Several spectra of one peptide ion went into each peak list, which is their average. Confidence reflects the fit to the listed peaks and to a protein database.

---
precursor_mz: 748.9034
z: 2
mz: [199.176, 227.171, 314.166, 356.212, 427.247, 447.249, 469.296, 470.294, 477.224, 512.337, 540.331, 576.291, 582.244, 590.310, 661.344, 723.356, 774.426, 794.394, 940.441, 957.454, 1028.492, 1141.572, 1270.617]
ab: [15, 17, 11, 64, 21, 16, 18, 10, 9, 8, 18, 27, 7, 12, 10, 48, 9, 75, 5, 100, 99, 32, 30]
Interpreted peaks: y_4 = 447.249 | y_5 +E = 576.291 | y_6 +F = 723.356 | y_7 +A = 794.394 | y_8 +Y = 957.454 | y_9 +A = 1028.492 | y_10 +I = 1141.572 | y_11 +E = 1270.617 | b_2 +LI = 227.171 | b_3 +E = 356.212 | b_4 +I = 469.296 | b_5 +A = 540.331 | b_7 +YA = 774.426 | a_2 = 199.176 | a_5 = 512.337 | int(EIA) = 314.166 | int(IEIA) = 427.247 | int(EIAY) = 477.224 | b_4+i = 470.294
Call: LIEIAYAFEQATK (99%)
PTMs: none; Chemical formula: C70H109N15O21; Explained intensity: 95%; Backbone bonds with an ion: 8 of 12; Residues the ladder does not order: Q10-K13

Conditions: Species: Zea mays. Acquired with CID fragmentation.